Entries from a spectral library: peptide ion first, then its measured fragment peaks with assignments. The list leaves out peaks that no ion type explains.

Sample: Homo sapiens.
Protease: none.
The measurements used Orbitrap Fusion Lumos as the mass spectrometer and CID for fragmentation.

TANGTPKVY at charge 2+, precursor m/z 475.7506
145.097 [17] a2,
173.092 [24] b2,
182.081 [38] y1,
380.703 [73] y7-H2O 2+,
389.707 [17] y7 2+,
427.192 [15] b5-H2O,
428.175 [15] b5-NH3,
445.203 [16] b5,
506.297 [78] y4,
646.357 [14] y6-H2O,
664.366 [40] y6,
751.415 [18] b8-H2O,
752.398 [17] b8-NH3,
760.398 [25] y7-H2O,
761.389 [15] y7-NH3,
769.420 [79] b8,
778.409 [100] y7
Certainty: 99%